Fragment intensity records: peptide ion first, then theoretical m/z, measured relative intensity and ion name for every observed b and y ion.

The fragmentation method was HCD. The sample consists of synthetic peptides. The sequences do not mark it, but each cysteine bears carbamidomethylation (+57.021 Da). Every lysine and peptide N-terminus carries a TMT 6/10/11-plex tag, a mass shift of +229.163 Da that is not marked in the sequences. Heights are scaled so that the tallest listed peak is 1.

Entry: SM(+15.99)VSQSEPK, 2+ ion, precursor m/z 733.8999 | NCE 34
> mz=317.202, ab=0.13, ann=b(1)
> mz=376.276, ab=0.05, ann=y(1)
> mz=464.238, ab=0.08, ann=b(2)
> mz=473.328, ab=1.00, ann=y(2)
> mz=563.306, ab=0.13, ann=b(3)
> mz=602.371, ab=0.07, ann=y(3)
> mz=650.338, ab=0.07, ann=b(4)
> mz=689.403, ab=0.15, ann=y(4)
> mz=778.397, ab=0.07, ann=b(5)
> mz=817.462, ab=0.09, ann=y(5)
> mz=865.429, ab=0.03, ann=b(6)
> mz=904.494, ab=0.17, ann=y(6)
> mz=994.471, ab=0.26, ann=b(7)
> mz=1003.562, ab=0.06, ann=y(7)
> mz=1150.598, ab=0.04, ann=y(8)

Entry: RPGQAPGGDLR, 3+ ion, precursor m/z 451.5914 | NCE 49
> mz=175.119, ab=0.56, ann=y(1)
> mz=193.639, ab=0.03, ann=b(1)(2+)
> mz=270.676, ab=0.06, ann=b(3)(2+)
> mz=288.203, ab=1.00, ann=y(2)
> mz=307.666, ab=0.02, ann=y(6)(2+)
> mz=334.706, ab=0.08, ann=b(4)(2+)
> mz=370.224, ab=0.05, ann=b(5)(2+)
> mz=386.271, ab=0.06, ann=b(1)
> mz=418.751, ab=0.02, ann=b(6)(2+)
> mz=447.261, ab=0.04, ann=b(7)(2+)
> mz=475.772, ab=0.04, ann=b(8)(2+)
> mz=517.273, ab=0.13, ann=y(5)
> mz=533.286, ab=0.06, ann=b(9)(2+)
> mz=540.346, ab=0.17, ann=b(3)
> mz=614.326, ab=0.11, ann=y(6)
> mz=668.404, ab=0.07, ann=b(4)
> mz=685.363, ab=0.03, ann=y(7)
> mz=739.441, ab=0.02, ann=b(5)

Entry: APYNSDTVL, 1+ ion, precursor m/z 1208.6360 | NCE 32
> mz=301.207, ab=1.00, ann=b(1)
> mz=398.260, ab=0.14, ann=b(2)
> mz=561.323, ab=0.22, ann=b(3)
> mz=675.366, ab=0.30, ann=b(4)
> mz=762.398, ab=0.17, ann=b(5)
> mz=877.425, ab=0.71, ann=b(6)
> mz=908.436, ab=0.18, ann=y(8)
> mz=978.473, ab=0.41, ann=b(7)
> mz=1077.541, ab=0.27, ann=b(8)

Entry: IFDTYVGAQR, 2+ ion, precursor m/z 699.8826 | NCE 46
> mz=175.119, ab=1.00, ann=y(1)
> mz=303.178, ab=0.09, ann=y(2)
> mz=343.254, ab=0.61, ann=b(1)
> mz=374.215, ab=0.06, ann=y(3)
> mz=431.236, ab=0.11, ann=y(4)
> mz=490.323, ab=0.11, ann=b(2)
> mz=530.305, ab=0.08, ann=y(5)
> mz=605.350, ab=0.90, ann=b(3)
> mz=693.368, ab=0.08, ann=y(6)
> mz=706.397, ab=0.48, ann=b(4)
> mz=794.416, ab=0.32, ann=y(7)
> mz=869.461, ab=0.17, ann=b(5)
> mz=909.442, ab=0.04, ann=y(8)
> mz=1056.511, ab=0.06, ann=y(9)

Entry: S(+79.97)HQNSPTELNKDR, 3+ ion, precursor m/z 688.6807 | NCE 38
> mz=175.119, ab=1.00, ann=y(1)
> mz=290.146, ab=0.05, ann=y(2)
> mz=324.206, ab=0.02, ann=y(3)(2+)
> mz=331.647, ab=0.02, ann=b(3)(2+)
> mz=381.227, ab=0.05, ann=y(4)(2+)
> mz=388.668, ab=0.06, ann=b(4)(2+)
> mz=397.169, ab=0.23, ann=b(1)
> mz=432.184, ab=0.05, ann=b(5)(2+)
> mz=437.769, ab=0.47, ann=y(5)(2+)
> mz=502.290, ab=0.05, ann=y(6)(2+)
> mz=595.756, ab=0.04, ann=b(8)(2+)
> mz=601.341, ab=0.35, ann=y(8)(2+)
> mz=644.857, ab=0.21, ann=y(9)(2+)
> mz=701.878, ab=0.26, ann=y(10)(2+)
> mz=761.447, ab=0.06, ann=y(4)
> mz=765.907, ab=0.21, ann=y(11)(2+)
> mz=776.329, ab=0.03, ann=b(4)
> mz=834.437, ab=0.25, ann=y(12)(2+)
> mz=874.531, ab=0.08, ann=y(5)
> mz=887.948, ab=0.15, ann=b(11)(2+)
> mz=945.462, ab=0.06, ann=b(12)(2+)
> mz=1104.621, ab=0.03, ann=y(7)
> mz=1201.674, ab=0.10, ann=y(8)
> mz=1288.706, ab=0.04, ann=y(9)
> mz=1402.749, ab=0.03, ann=y(10)